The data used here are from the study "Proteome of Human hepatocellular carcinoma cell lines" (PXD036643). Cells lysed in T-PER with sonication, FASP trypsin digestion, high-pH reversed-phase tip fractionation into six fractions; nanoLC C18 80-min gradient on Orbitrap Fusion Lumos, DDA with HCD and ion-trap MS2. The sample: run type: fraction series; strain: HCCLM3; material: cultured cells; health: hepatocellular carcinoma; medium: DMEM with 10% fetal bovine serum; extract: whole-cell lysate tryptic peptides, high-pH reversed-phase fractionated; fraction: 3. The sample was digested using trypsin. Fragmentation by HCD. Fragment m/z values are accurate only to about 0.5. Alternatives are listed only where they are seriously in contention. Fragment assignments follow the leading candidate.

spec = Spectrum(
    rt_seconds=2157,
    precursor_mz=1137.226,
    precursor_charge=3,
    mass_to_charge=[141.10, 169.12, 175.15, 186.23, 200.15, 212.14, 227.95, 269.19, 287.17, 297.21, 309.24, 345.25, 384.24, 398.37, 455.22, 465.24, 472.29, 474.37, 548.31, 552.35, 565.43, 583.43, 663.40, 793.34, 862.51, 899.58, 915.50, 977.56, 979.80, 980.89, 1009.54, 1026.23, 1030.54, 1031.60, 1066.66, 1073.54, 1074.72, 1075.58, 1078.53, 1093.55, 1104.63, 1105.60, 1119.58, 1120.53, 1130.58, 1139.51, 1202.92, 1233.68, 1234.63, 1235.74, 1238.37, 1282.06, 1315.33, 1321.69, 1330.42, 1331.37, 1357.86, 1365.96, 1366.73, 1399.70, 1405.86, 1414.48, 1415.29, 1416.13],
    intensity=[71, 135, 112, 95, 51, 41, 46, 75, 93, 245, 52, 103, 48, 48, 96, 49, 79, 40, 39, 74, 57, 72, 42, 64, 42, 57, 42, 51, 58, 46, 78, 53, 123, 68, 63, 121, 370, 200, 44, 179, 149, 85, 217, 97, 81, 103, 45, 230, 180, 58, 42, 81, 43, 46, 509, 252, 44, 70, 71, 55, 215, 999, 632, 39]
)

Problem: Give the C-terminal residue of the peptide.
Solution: R, that is, arginine.

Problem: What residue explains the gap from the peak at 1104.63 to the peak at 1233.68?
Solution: Here the gap is 129.05, a match for glutamate (E) with its residue mass of 129.04.

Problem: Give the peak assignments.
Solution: 141.10 is b(2)-H2O, 175.15 is y(1), 269.19 is b(3)-H2O, 287.17 is b(3), 384.24 is b(4), 455.22 is b(5), 583.43 is b(6), 663.40 is b(7)-NH3, 899.58 is y(19)²⁺, 977.56 is y(20)²⁺, 1026.23 is y(21)²⁺, 1074.72 is y(22)²⁺, 1104.63 is y(12), 1105.60 is y(12)+i, 1202.92 is y(24)²⁺, 1233.68 is y(13), 1234.63 is y(13)+i, 1238.37 is y(25)²⁺, 1282.06 is y(26)²⁺, 1330.42 is y(27)²⁺, 1414.48 is y(29)²⁺

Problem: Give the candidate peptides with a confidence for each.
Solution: TGQPAQPAPSAQQPPRPPASPDEPSVAASSVGSSR [99%]

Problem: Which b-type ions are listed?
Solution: b3, b4, b5 and b6.